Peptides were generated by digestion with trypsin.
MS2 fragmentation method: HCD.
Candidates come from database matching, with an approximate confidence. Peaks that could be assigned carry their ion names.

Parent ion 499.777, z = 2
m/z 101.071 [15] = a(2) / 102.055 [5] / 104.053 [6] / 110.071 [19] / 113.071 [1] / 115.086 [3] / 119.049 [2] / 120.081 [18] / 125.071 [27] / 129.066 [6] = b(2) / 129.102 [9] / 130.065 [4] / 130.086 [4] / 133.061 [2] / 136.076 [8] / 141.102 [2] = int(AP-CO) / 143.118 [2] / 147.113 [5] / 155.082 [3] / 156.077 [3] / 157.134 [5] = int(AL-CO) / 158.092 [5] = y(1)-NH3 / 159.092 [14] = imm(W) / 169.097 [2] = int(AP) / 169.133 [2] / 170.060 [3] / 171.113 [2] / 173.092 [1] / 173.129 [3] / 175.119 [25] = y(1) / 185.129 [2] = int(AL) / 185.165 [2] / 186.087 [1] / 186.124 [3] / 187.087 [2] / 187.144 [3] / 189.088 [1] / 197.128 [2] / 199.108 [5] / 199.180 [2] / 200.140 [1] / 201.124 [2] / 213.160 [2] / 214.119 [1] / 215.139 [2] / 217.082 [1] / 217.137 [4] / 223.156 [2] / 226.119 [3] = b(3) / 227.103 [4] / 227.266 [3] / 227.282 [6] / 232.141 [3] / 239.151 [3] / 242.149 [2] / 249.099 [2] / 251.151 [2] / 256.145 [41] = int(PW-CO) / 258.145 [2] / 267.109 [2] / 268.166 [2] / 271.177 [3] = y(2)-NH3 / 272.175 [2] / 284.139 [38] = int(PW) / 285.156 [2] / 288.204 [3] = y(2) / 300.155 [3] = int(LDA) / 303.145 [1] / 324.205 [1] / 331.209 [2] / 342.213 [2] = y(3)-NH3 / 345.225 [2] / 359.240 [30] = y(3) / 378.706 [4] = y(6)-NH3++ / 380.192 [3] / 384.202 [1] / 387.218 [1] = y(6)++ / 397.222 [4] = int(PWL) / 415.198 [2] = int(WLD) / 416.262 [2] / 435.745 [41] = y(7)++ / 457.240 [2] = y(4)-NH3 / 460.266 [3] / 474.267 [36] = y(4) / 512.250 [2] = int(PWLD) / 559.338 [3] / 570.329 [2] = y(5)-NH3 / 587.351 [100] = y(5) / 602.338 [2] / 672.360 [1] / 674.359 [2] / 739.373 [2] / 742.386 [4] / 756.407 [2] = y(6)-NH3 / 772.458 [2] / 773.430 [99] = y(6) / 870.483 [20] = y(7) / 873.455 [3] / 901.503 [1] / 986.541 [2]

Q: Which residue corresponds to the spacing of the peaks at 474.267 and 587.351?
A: A difference of 113.084 is observed; it matches leucine or isoleucine (L/I), residue mass 113.084.

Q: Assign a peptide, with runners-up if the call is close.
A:
  GAPWLDALR, probability 0.99

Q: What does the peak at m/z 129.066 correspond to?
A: Peak at m/z 129.066, assigned b(2): the first 2 residues (GA), charge 1+.

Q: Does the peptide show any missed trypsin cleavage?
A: Zero missed sites.